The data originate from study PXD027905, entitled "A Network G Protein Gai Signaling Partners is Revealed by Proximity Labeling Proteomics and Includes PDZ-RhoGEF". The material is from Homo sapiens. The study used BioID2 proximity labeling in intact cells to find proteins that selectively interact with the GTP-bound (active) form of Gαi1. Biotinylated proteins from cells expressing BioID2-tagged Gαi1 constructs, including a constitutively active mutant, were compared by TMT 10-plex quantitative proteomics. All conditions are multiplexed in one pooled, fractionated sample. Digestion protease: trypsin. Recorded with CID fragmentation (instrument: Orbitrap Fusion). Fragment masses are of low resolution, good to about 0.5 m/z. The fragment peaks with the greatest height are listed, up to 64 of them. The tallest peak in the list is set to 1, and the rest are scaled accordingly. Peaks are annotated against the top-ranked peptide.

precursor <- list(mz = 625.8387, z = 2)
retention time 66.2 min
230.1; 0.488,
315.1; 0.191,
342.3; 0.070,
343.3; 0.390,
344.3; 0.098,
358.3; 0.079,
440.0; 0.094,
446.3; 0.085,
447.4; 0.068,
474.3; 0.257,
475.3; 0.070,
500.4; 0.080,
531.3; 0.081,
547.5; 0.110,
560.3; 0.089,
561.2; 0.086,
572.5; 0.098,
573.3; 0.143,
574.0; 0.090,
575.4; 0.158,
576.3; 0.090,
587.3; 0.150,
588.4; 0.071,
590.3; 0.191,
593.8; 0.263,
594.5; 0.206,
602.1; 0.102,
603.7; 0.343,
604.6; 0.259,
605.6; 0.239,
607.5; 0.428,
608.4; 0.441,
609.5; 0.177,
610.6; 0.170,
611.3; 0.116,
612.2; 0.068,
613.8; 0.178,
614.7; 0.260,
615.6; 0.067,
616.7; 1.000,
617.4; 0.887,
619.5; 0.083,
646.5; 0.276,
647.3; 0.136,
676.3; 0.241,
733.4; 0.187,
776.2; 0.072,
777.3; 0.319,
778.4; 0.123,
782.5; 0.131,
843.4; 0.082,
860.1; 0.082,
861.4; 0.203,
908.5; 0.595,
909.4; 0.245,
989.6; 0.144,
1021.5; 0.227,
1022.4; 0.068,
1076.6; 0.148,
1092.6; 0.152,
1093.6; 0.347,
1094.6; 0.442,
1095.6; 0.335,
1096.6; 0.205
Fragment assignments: {"676.3": "y6", "777.3": "y7 +T", "908.5": "y8 +M", "343.3": "b1 +[TMT6plex]-L", "474.3": "b2 +M", "575.4": "b3 +T", "646.5": "b4 +A", "733.4": "b5 +S", "861.4": "b6 +Q", "989.6": "b7 +Q", "1076.6": "b8 +S", "587.3": "y5-H2O", "446.3": "a2", "616.7": "prec-H2O^2", "475.3": "b2+i", "588.4": "y5-H2O+i", "647.3": "b4+i", "778.4": "y7+i", "909.4": "y8+i"}
Likeliest peptide: [TMT6plex]-LMTASQQSR 0.99
PTMs: a TMT 6/10/11-plex tag on the N-terminus | Molecular formula: C48[13C]4H92N15[15N]O17S | Precursor error: -1.8 ppm | Intensity explained: 36% | Protein match: Ankyrin repeat domain-containing protein 26 (ANKRD26, Q9UPS8) | Residues: 281-289